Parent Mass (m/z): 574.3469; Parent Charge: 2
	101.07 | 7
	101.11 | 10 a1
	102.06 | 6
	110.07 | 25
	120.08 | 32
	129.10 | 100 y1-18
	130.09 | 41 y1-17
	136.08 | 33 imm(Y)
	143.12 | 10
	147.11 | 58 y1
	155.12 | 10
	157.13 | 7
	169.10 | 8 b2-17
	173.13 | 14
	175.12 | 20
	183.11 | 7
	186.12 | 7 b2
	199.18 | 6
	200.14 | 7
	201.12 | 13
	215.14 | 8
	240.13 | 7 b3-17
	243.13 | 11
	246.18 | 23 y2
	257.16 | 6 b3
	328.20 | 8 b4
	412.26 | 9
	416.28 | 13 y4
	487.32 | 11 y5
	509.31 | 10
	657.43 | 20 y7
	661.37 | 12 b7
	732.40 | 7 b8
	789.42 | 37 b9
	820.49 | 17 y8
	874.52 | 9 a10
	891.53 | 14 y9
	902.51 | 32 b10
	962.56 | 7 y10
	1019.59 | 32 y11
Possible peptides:
1) KGAAYGLAGLVK | firm, 99%
PTMs: none; Formula: C53H90N14O14; Mass error: +2.7 ppm; Intensity explained: 71%; Bond coverage: 10 of 11; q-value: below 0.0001; Neutral mass: 1146.679 Da

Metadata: Organism of origin: Homo sapiens. Recorded for this sample: strain: VCaP; material: prostate cancer cell line. The protease used was trypsin. MS2 spectra: HCD, acquired on Q Exactive Plus.